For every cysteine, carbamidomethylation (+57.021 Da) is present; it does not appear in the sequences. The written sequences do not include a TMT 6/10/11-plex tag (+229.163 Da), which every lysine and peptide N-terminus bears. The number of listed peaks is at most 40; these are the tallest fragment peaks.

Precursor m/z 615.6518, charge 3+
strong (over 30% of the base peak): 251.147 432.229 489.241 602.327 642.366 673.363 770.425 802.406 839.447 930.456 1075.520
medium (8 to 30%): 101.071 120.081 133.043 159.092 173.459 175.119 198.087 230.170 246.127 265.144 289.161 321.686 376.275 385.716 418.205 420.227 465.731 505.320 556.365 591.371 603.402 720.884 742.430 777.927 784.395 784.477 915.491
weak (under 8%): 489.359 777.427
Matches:
1. DSPIQCIQ(deam)AIAENR, probability 0.99
PTMs: deamidation on Q8 | Chemical formula: C74[13C]4H130N21[15N]O27S | Precursor mass error: +1.9 ppm | Intensity explained: 65% | Bond coverage: 11 of 13 | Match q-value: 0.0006 | Source protein: Lactotransferrin (LTF, P02788) | Protein positions: 59-72 | Organism: Homo sapiens | Neutral mass: 1843.934 Da | Order taken from the database: D1-S2, P3-I4
Annotated peaks:
101.071,Q immonium
133.043,C(cam) immonium
175.119,y1
230.170,tag ion
289.161,y2
418.205,y3
432.229,b2
489.241,y4
602.327,y5
642.366,b4
673.363,y6
742.430,a5
770.425,b5
784.395,y7-H2O
802.406,y7
915.491,y8
930.456,b6
1075.520,y9

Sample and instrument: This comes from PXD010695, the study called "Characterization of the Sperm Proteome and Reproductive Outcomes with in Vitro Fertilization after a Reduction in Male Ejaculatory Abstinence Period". Taxon: Homo sapiens. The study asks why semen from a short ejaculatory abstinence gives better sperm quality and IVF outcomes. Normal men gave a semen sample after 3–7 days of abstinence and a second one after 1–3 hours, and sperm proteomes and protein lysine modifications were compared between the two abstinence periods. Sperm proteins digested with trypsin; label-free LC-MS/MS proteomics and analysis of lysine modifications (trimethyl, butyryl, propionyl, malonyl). Sample details: material: sperm from semen; clinical group: normal. Digestion of the proteins employed trypsin. Mass spectrometer: Orbitrap Fusion. Fragmentation method: HCD.